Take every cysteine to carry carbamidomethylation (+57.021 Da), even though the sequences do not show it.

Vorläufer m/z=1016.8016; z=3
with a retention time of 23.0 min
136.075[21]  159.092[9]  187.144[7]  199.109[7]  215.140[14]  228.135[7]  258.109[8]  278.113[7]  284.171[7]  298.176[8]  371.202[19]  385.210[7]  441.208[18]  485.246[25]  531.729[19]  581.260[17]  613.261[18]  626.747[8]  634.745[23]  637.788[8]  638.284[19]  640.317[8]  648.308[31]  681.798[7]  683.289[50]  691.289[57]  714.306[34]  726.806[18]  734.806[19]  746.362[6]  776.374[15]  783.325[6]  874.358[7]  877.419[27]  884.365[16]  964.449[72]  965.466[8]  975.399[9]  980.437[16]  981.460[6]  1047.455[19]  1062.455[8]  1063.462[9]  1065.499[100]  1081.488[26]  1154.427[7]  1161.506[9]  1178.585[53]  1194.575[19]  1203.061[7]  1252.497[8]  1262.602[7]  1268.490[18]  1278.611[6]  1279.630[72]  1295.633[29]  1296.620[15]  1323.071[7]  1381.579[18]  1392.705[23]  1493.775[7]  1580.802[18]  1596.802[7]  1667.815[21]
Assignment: not identified
Observed mass: 3047.383 Da

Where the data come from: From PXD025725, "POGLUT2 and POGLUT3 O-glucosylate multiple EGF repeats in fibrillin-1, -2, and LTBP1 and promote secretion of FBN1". The material is from Homo sapiens. The study maps O-glucosylation of EGF repeats on fibrillin-1, fibrillin-2 and LTBP1 by the O-glucosyltransferases POGLUT2 and POGLUT3. Endogenous FBN1 immunoprecipitated from primary dermal fibroblast medium and recombinant protein fragments expressed in wild-type or POGLUT2/3 double-knockout HEK293T cells were digested and analysed by LC-MS/MS to find and quantify modified peptides. Sample details: strain: primary dermal fibroblasts; material: FBN1 immunoprecipitated from conditioned medium; protein: endogenous full-length FBN1. Proteins were cut into peptides with trypsin. The instrument was Q Exactive, and the fragmentation method was HCD.